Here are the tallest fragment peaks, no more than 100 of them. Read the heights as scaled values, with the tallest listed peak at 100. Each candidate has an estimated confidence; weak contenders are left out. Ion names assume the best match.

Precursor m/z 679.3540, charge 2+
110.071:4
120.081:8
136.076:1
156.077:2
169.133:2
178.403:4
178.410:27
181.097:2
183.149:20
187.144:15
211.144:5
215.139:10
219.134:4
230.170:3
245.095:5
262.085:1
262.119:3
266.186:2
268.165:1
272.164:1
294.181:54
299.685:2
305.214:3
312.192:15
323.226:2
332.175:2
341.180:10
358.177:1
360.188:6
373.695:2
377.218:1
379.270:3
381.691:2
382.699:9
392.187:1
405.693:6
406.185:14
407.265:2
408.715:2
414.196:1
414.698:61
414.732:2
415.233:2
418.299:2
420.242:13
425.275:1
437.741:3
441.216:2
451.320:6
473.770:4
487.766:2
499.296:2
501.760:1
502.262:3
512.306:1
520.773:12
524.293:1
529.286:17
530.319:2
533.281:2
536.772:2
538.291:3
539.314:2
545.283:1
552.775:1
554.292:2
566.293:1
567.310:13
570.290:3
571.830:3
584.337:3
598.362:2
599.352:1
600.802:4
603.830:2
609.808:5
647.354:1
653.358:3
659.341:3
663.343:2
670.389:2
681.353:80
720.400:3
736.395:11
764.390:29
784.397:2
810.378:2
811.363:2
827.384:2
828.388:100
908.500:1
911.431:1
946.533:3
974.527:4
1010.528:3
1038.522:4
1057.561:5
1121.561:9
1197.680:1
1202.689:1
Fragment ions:
imm F: 120.08
y2: 219.13
int(PLT-H2O): 294.18
cleaved tag: 305.21
int(PLT): 312.19
int(M(ox)PL): 358.18
b1: 420.24
int(PLTI): 425.28
y5-H2O: 512.31
y5: 530.32
a2: 539.31
b2: 567.31
prec-CH4SO^2: 647.35
a3: 653.36
y6-H2O: 659.34
b3-H2O: 663.34
b3: 681.35
b4-CH4SO: 764.39
b4-H2O: 810.38
b4-NH3: 811.36
b4: 828.39
b6-CH4SO: 974.53
a6: 1010.53
b6: 1038.52
b7-H2O: 1121.56
Call: (tmtpro)-DFNM(ox)PLTIS (prob. 0.99)
Modifications: a TMTpro tag on the N-terminus and oxidation on M4; Calculated monoisotopic mass: 1356.6920 Da; Precursor mass error: +1.1 ppm; Specificity: one end was not made by the enzyme

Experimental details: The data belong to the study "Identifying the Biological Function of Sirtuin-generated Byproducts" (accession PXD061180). The biological source of the sample is Homo sapiens. The sample: strain: HCT116; material: cell lysate; extract: soluble fraction after 48-58 °C heat gradient; multiplexed treatments: water control, O-acetyl-ADP-ribose, ADP-ribose, nicotinamide, NAD, AMP (1 mM each). The proteins had been digested by trypsin. Acquisition details: instrument Orbitrap Fusion Lumos, fragmentation HCD.